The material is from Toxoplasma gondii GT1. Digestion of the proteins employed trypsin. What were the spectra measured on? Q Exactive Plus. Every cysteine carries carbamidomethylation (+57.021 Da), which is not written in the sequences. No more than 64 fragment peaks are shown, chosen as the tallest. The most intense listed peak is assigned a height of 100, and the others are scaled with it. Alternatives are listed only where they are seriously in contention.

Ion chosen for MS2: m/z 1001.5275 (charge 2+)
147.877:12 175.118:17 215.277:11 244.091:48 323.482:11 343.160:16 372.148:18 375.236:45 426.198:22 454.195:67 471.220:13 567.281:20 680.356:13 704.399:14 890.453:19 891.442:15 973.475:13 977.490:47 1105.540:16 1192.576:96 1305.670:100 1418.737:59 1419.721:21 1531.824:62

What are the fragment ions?
y1 +R = 175.12, y3 +TV = 375.24, y6 +TLD = 704.40, y8 +GE = 890.45, y9 +S = 977.49, y10 +Q = 1105.54, y11 +S = 1192.58, y12 +L = 1305.67, y13 +L = 1418.74, y14 +L = 1531.82, b2 +QD = 244.09, b4 +AG = 372.15, b5 +V = 471.22, b5-17 = 454.20, b6-17 = 567.28, b7-17 = 680.36, int. DAGV = 343.16

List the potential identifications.
QDAGVLLLSQSGETLDTVR, secure, 99%